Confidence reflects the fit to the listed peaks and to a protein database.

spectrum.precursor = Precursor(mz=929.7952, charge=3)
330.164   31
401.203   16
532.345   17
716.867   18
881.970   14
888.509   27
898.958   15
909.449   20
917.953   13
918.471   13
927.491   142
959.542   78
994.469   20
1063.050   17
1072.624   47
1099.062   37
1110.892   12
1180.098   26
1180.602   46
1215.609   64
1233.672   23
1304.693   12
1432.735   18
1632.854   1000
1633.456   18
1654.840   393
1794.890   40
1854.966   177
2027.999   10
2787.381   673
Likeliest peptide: SGNVAYAVDFPVSEGIEEAYISVDKK (60%)
Measured neutral mass: 2786.364 Da
Labelled peaks: 1063.050: y(19)++; 1180.098: y(21)++ +YA; 1215.609: y(22)++ +A; 2787.381: parent; 1180.602: y(21)++ isotope

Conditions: Sample origin: Cuniculiplasma divulgatum. Conditions of this sample: strain: S5 (JCM 30642T); material: cells; medium: modified DSMZ medium 88. Digestion of the proteins employed trypsin.